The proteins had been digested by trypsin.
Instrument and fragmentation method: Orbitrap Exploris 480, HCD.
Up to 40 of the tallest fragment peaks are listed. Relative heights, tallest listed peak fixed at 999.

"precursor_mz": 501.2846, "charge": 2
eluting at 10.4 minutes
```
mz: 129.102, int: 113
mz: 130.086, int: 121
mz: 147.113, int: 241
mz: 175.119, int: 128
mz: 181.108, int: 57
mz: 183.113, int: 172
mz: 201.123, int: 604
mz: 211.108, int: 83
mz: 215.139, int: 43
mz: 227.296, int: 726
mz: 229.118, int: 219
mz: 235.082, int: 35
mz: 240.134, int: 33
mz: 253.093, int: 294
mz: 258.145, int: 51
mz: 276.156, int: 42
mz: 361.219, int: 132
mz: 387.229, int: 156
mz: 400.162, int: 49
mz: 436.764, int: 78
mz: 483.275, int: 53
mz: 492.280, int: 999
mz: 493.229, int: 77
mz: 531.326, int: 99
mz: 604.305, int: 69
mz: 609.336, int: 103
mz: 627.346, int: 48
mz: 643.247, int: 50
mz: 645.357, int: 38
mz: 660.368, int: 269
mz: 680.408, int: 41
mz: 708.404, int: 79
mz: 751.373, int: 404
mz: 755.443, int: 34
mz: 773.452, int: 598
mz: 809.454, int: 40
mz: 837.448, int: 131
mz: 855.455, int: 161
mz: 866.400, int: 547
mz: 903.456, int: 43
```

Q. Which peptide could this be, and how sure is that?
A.
1. EVLERVEK: very high

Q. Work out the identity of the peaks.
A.
  129.102 y1-H2O
  130.086 y1-NH3
  147.113 y1
  201.123 a2
  211.108 b2-H2O
  229.118 b2
  258.145 y2-H2O
  276.156 y2
  387.229 y6++
  436.764 y7++
  492.280 precursor-H2O++
  531.326 y4
  609.336 b5-H2O
  627.346 b5
  660.368 y5
  708.404 b6-H2O
  755.443 y6-H2O
  773.452 y6
  837.448 b7-H2O
  855.455 b7
Likely co-fragmented peptide: HDFQDSVR, 2+, precursor 502.23. Ions: y1 175.119, b2 253.093, y3 361.219, b3 400.162, y5 604.305, b5 643.247, y6 751.373, y7 866.400